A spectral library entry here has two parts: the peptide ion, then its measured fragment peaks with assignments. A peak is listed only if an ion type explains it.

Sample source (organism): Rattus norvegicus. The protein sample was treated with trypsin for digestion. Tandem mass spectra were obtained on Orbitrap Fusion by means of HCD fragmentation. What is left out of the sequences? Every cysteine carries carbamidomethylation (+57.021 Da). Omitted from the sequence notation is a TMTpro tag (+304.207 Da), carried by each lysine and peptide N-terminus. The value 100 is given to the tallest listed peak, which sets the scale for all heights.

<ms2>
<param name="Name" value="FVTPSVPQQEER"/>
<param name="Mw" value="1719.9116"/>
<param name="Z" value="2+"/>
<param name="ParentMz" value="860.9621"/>
<MZ>158.09 175.12 287.13 304.16 305.21 354.18 387.15 424.29 452.28 483.22 523.36 551.35 612.26 634.39 652.40 769.35 786.37 818.47 836.48 1069.53 1170.57 1269.64</MZ>
<rel>8 56 8 27 43 19 7 50 100 17 15 47 10 6 37 14 31 8 9 35 7 10</rel>
<assignment>"y1-NH3" "y1" "y2-NH3" "y2" "cleaved tag" "internal PQQ" "internal QEE" "a1" "b1" "internal PQQE" "a2" "b2" "internal PQQEE" "b3-H2O" "b3" "y6-NH3" "y6" "b5-H2O" "b5" "y9" "y10" "y11"</assignment>
</ms2>
Match probability: 0.99

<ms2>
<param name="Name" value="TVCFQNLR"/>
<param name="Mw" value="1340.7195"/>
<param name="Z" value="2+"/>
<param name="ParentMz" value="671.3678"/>
<MZ>120.08 157.11 158.09 175.12 288.20 305.21 385.22 402.25 406.26 436.16 477.33 487.32 505.33 637.37 665.36 677.37 784.43 812.43 837.40 936.47 940.48 1054.53</MZ>
<rel>55 10 25 100 23 59 22 14 54 28 10 9 53 12 56 14 13 15 12 17 12 10</rel>
<assignment>"immonium F" "y1-H2O" "y1-NH3" "y1" "y2" "cleaved tag" "y3-NH3" "y3" "b1" "internal CFQ" "a2" "b2-H2O" "b2" "a3" "b3" "y5" "a4" "b4" "y6" "y7" "b5" "b6"</assignment>
</ms2>
Match probability: 0.99

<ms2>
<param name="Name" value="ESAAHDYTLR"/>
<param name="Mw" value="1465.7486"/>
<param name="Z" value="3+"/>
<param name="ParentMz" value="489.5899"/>
<MZ>157.11 158.09 175.12 181.11 209.10 247.11 251.10 253.09 265.12 271.18 279.10 288.20 305.21 324.13 362.13 372.22 380.14 389.25 402.70 406.26 434.26 458.23 493.29 503.28 521.29 534.30 535.29 552.31 564.33 574.32 592.33 635.37 649.33 650.31 663.36 667.34 804.40 875.44 946.47 1033.50</MZ>
<rel>5 21 63 10 6 4 9 27 4 11 7 6 10 7 9 7 12 14 18 8 33 14 7 21 58 9 4 100 27 14 83 17 4 4 63 81 23 13 7 17</rel>
<assignment>"y1-H2O" "y1-NH3" "y1" "internal AH-CO" "internal AH" "internal YT-H2O" "internal DY-CO" "internal HD" "internal YT" "y2-NH3" "internal DY" "y2" "cleaved tag" "internal AHD" "internal DYT-H2O" "y3-NH3" "internal DYT" "y3" "y6²⁺" "a1" "b1" "b6²⁺" "a2" "b2-H2O" "b2" "y4-H2O" "y4-NH3" "y4" "a3" "b3-H2O" "b3" "a4" "y5-H2O" "y5-NH3" "b4" "y5" "y6" "y7" "y8" "y9"</assignment>
</ms2>
Match probability: 0.99

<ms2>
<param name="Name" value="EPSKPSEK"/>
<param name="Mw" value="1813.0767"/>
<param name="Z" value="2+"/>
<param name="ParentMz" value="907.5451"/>
<MZ>305.21 406.26 434.26 451.32 520.34 530.36 531.31 580.36 599.38 617.39 618.34 667.39 690.92 746.44 764.45 930.52 1022.65 1032.63 1050.64 1196.75 1283.78 1362.82 1363.77 1380.83</MZ>
<rel>38 33 82 26 3 4 3 9 7 20 7 8 27 8 100 12 13 10 25 5 3 3 4 32</rel>
<assignment>"cleaved tag" "a1" "b1" "y1" "internal SK" "internal KP" "b2" "y2" "internal PSK-H2O" "internal PSK" "b3" "y3" "y7²⁺" "y4-H2O" "y4" "internal PSKPSE" "a4" "b4-H2O" "b4" "y5" "y6" "y7-H2O" "b7" "y7"</assignment>
</ms2>
Match probability: 0.99